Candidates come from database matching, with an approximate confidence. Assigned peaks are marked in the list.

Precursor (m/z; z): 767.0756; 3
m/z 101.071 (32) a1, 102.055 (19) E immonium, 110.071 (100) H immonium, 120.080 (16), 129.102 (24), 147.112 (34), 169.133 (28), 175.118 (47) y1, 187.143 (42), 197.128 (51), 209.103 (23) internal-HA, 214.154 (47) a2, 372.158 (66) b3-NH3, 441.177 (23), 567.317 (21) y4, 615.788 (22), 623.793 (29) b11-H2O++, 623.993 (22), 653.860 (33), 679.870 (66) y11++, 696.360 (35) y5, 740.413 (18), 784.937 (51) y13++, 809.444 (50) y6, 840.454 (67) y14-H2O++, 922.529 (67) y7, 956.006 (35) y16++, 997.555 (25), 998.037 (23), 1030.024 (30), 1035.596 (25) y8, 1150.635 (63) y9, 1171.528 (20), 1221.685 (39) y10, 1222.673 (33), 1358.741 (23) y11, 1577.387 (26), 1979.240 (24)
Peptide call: QLM[Oxidation]NVEPIHADILLETYKR - 99%
PTMs: oxidation on M3; Mass error: +0.3 ppm; Explained intensity: 65%; Observed mass: 2298.205 Da

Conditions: Derived from Homo sapiens. Recorded for this sample: strain: THP-1; treatment: pull-down with TFF2-3xFlag bait; extract: Flag co-immunoprecipitation, excised SDS-PAGE band. Protease used: trypsin. Tandem mass spectra were obtained on Q Exactive HF by means of HCD fragmentation.